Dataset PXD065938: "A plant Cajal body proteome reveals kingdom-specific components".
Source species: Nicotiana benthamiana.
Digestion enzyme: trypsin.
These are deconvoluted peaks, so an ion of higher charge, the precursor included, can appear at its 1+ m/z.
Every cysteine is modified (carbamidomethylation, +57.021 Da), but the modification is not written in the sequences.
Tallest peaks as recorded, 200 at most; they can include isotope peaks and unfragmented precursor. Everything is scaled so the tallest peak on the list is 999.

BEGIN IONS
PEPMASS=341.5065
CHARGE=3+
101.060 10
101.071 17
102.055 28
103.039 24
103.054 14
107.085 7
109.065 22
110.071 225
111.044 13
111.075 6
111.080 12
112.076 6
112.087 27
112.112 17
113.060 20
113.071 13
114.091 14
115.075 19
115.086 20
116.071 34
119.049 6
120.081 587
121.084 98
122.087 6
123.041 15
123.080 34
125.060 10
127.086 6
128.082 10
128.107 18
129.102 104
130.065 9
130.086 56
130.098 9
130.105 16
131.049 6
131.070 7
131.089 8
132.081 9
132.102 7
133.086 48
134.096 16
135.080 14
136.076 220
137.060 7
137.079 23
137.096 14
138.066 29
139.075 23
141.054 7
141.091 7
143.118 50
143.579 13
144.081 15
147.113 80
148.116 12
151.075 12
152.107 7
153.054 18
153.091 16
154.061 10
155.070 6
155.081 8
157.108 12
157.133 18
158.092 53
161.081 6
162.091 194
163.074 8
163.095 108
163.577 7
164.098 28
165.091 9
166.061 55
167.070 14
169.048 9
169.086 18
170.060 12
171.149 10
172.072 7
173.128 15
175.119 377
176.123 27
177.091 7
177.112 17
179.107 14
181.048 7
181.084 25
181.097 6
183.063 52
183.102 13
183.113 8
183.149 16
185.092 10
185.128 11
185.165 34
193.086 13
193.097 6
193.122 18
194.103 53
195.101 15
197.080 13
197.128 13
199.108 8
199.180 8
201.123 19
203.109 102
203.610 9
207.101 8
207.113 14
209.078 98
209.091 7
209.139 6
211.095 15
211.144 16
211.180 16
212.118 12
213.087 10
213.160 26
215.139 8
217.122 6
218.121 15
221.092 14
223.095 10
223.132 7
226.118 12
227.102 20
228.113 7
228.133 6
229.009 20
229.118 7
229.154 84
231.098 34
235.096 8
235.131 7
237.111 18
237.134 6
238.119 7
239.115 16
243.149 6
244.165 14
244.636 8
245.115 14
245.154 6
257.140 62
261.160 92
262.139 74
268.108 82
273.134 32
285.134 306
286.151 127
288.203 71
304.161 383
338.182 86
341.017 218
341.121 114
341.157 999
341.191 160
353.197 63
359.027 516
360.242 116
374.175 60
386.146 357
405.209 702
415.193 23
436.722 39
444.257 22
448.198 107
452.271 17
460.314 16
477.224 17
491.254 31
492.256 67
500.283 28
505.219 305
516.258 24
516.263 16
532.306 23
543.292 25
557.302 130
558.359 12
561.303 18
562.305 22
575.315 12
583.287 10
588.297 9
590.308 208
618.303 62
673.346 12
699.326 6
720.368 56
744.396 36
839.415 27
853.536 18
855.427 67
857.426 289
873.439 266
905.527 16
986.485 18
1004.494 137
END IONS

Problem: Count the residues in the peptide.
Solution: It has 8 residues.

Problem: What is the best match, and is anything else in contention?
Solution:
- FHYGLTER: 99%

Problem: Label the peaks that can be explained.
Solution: 175.12 y1+, 304.16 y2+, 405.21 y3+, 203.11 y3++, 575.32 y5+, 285.13 b2+, 448.20 b3+, 505.22 b4+, 618.30 b5+, 157.11 y1-H2O+, 158.09 y1-NH3+, 286.15 y2-H2O+, 143.58 y2-H2O++, 194.10 y3-H2O++, 500.28 y4-H2O+, 557.30 y5-H2O+, 720.37 y6-H2O+, 857.43 y7-H2O+, 257.14 a2+, 477.22 a4+, 590.31 a5+, 193.10 int. YG-CO, 197.13 int. LT-H2O, 213.09 int. TE-H2O, 215.14 int. LT, 221.09 int. YG, 231.10 int. TE, 102.06 E immonium, 110.07 H immonium, 112.09 R-NH3 immonium, 120.08 F immonium, 136.08 Y immonium, 111.08 H immonium 13C, 121.08 F immonium 13C, 122.09 F immonium 13C2, 137.08 Y immonium 13C, 176.12 y1+ 13C, 203.61 y3++ 13C

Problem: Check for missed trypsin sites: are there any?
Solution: There are none.

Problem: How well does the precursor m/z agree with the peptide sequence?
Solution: Taking 341.5067 as the calculated m/z, the error equals -0.4 ppm.

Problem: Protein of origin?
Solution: Small ribosomal subunit protein uS4c (rps4, Q3C1H5, Nicotiana sylvestris), residues 56 to 63.

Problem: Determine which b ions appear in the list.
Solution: b2, b3, b4 and b5.